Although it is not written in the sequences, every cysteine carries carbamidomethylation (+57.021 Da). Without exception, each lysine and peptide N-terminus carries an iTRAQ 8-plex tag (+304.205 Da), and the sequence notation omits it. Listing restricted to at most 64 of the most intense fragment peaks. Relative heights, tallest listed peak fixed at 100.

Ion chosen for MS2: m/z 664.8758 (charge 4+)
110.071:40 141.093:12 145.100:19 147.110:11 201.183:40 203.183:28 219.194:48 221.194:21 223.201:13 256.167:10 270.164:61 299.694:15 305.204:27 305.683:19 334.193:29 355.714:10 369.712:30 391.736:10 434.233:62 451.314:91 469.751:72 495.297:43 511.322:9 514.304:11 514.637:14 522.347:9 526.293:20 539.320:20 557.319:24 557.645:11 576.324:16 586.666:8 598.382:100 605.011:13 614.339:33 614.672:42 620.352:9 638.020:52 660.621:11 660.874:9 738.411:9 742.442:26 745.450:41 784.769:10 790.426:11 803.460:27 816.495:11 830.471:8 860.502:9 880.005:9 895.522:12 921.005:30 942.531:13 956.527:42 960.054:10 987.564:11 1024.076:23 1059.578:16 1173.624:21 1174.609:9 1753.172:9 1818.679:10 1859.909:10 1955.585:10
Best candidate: PHAGAEALKGEGNAFFK
ID confidence: high
Elemental formula: C100[13C]21H190N31[15N]3O32
Calculated mass: 2655.4901 Da
Mass error: -6.0 ppm
Residues whose order the peaks leave open: P1-H2
Fragment assignments: 110.071 (immonium H), 270.164 (b2++), 299.694 (y2++), 305.683 (b3++), 334.193 (b4++), 369.712 (b5++), 434.233 (b6++), 451.314 (y1), 469.751 (b7++), 495.297 (b9+++), 511.322 (a2), 514.304 (b10+++), 514.637 (b10+++ isotope), 526.293 (b8++), 539.320 (b2), 557.319 (b11+++), 557.645 (b11+++ isotope), 576.324 (b12+++), 598.382 (y2), 614.339 (b13+++), 614.672 (b13+++ isotope), 638.020 (b14+++), 660.621 (parent-NH3++++), 660.874 (parent-NH3++++ isotope), 738.411 (b5), 742.442 (b9++), 745.450 (y3), 803.460 (y9++), 816.495 (y4), 895.522 (y11++), 921.005 (b13++), 956.527 (b14++), 987.564 (y6), 1024.076 (y14++), 1059.578 (y15++), 1173.624 (y8), 1174.609 (y8 isotope)

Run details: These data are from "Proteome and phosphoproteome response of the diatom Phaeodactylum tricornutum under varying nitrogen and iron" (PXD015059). The sample was taken from Phaeodactylum tricornutum. Conditions of this sample: material: cells; fraction: fraction 2. These spectra were measured on LTQ Orbitrap Velos.